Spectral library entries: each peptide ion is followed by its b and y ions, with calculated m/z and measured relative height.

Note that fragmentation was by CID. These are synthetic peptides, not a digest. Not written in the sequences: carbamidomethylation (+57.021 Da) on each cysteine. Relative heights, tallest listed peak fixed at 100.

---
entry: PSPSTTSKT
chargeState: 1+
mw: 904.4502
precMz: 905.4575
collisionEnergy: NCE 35
peaks:
  369.177: 3  # b_4
  436.240: 3  # y_4
  470.225: 3  # b_5
  537.288: 5  # y_5
  571.272: 7  # b_6
  624.320: 2  # y_6
  658.304: 10  # b_7
  721.373: 71  # y_7
  786.399: 100  # b_8
  808.405: 7  # y_8

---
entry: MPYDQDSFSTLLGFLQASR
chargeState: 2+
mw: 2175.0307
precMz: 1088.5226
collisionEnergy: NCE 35
peaks:
  333.188: 2  # y_3
  392.164: 7  # b_3
  461.247: 13  # y_4
  507.191: 13  # b_4
  553.322: 3  # y_10(2+)
  574.331: 31  # y_5
  596.838: 3  # y_11(2+)
  635.249: 5  # b_5
  721.399: 21  # y_6
  750.276: 31  # b_6
  771.402: 3  # y_14(2+)
  778.421: 100  # y_7
  835.431: 3  # y_15(2+)
  837.308: 7  # b_7
  891.505: 77  # y_8
  892.944: 20  # y_16(2+)
  974.476: 8  # y_17(2+)
  984.377: 13  # b_8
  1004.589: 44  # y_9
  1023.002: 25  # y_18(2+)
  1071.409: 31  # b_9
  1105.636: 31  # y_10
  1172.456: 8  # b_10
  1192.668: 61  # y_11
  1285.541: 11  # b_11
  1339.737: 36  # y_12
  1398.625: 16  # b_12
  1426.769: 39  # y_13
  1455.646: 5  # b_13
  1541.796: 31  # y_14
  1602.714: 13  # b_14
  1669.854: 13  # y_15
  1715.799: 3  # b_15
  1784.881: 11  # y_16
  1843.857: 7  # b_16
  1914.894: 2  # b_17
  1947.945: 7  # y_17

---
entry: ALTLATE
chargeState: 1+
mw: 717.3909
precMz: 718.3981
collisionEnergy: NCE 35
peaks:
  249.108: 3  # y_2
  286.176: 10  # b_3
  320.145: 1  # y_3
  399.260: 16  # b_4
  433.229: 11  # y_4
  470.297: 99  # b_5
  534.277: 24  # y_5
  571.345: 100  # b_6

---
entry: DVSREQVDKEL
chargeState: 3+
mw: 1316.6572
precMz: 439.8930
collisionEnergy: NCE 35
peaks:
  215.103: 9  # b_2
  302.135: 1  # b_3
  358.172: 2  # b_6(2+)
  407.706: 3  # b_7(2+)
  430.722: 3  # y_7(2+)
  504.266: 4  # y_4
  508.772: 2  # y_8(2+)
  552.288: 100  # y_9(2+)
  593.789: 3  # b_10(2+)
  603.335: 3  # y_5

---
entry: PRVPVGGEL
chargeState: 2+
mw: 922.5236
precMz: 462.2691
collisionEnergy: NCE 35
peaks:
  132.102: 1  # y_1
  254.161: 8  # b_2
  261.145: 3  # y_2
  318.166: 4  # y_3
  332.200: 5  # b_7(2+)
  353.230: 20  # b_3
  375.187: 6  # y_4
  396.722: 100  # b_8(2+)
  450.282: 2  # b_4
  549.351: 27  # b_5
  571.309: 14  # y_6
  606.372: 11  # b_6
  663.394: 15  # b_7
  670.377: 7  # y_7
  792.436: 31  # b_8

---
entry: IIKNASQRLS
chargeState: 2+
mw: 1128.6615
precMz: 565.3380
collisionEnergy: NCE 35
peaks:
  219.134: 3  # y_2
  227.175: 9  # b_2
  355.270: 2  # b_3
  375.235: 6  # y_3
  452.254: 100  # y_8(2+)
  456.275: 16  # b_8(2+)
  469.313: 12  # b_4
  503.294: 13  # y_4
  508.796: 23  # y_9(2+)
  512.817: 72  # b_9(2+)
  540.350: 9  # b_5
  590.326: 20  # y_5
  627.382: 3  # b_6
  661.363: 23  # y_6
  755.441: 3  # b_7
  775.406: 70  # y_7
  903.501: 31  # y_8
  911.542: 2  # b_8
  1024.626: 1  # b_9

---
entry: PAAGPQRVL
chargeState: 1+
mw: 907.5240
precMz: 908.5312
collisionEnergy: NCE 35
peaks:
  297.156: 1  # b_4
  387.271: 4  # y_3
  394.208: 2  # b_5
  515.330: 1  # y_4
  522.267: 12  # b_6
  612.383: 9  # y_5
  669.404: 16  # y_6
  678.368: 100  # b_7
  740.441: 17  # y_7
  777.437: 47  # b_8
  811.478: 8  # y_8

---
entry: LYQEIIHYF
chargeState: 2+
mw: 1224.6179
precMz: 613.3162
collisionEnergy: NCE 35
peaks:
  277.155: 26  # b_2
  329.150: 16  # y_2
  405.213: 14  # b_3
  449.245: 5  # b_7(2+)
  466.208: 100  # y_3
  475.243: 42  # y_7(2+)
  530.777: 16  # b_8(2+)
  534.256: 18  # b_4
  556.774: 12  # y_8(2+)
  579.293: 53  # y_4
  647.340: 31  # b_5
  692.377: 25  # y_5
  760.424: 33  # b_6
  821.419: 45  # y_6
  897.483: 22  # b_7
  949.478: 69  # y_7
  1060.546: 13  # b_8
  1112.541: 5  # y_8

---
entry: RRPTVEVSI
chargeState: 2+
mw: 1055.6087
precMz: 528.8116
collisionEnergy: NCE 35
peaks:
  219.134: 10  # y_2
  305.693: 3  # b_5(2+)
  313.210: 14  # b_2
  370.214: 100  # b_6(2+)
  419.748: 34  # b_7(2+)
  450.761: 7  # y_8(2+)
  463.264: 90  # b_8(2+)
  511.310: 14  # b_4
  744.414: 10  # y_7
  838.489: 3  # b_7